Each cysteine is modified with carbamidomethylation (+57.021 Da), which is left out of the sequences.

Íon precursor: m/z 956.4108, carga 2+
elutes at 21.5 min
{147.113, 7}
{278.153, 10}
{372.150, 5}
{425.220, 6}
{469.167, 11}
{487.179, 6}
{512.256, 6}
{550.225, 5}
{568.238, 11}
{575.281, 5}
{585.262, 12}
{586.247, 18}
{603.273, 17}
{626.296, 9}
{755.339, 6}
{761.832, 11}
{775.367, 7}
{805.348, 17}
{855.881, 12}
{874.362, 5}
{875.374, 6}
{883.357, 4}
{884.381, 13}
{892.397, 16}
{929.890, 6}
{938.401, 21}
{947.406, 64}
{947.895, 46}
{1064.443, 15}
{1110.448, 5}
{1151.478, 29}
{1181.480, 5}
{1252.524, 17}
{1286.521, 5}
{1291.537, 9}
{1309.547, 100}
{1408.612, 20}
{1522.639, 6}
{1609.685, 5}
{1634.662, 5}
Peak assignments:
  147.113 y1
  278.153 y2
  372.150 b5-H2O
  425.220 y3
  487.179 b6-NH3
  512.256 y4
  575.281 a7
  585.262 b7-H2O
  586.247 b7-NH3
  603.273 b7
  626.296 y5
  755.339 y6
  761.832 y14 2+
  805.348 y15 2+
  875.374 y7-NH3
  883.357 b18 2+
  884.381 y17 2+
  892.397 y7
  947.406 p-H2O 2+
  947.895 p-NH3 2+
  1064.443 y9
  1151.478 y10
  1252.524 y11
  1286.521 b14
  1291.537 y12-H2O
  1309.547 y12
  1408.612 y13
  1609.685 y15
  1634.662 b17
Sequence: GSGTSNVGTSGDHENSFMK [confident, 99%]
Modifications: none
Precursor error: +0.3 ppm
Explained intensity: 84%
Backbone bonds with an ion: 15 of 18
Precursor neutral mass: 1910.807 Da

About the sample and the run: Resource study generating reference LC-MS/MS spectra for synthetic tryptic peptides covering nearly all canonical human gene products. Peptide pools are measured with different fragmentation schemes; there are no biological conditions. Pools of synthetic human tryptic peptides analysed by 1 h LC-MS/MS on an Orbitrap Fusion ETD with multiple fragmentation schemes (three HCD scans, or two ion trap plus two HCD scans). Recorded for this sample: run type: standard. Method used for fragmentation: HCD. Sample: chemically synthesised peptides.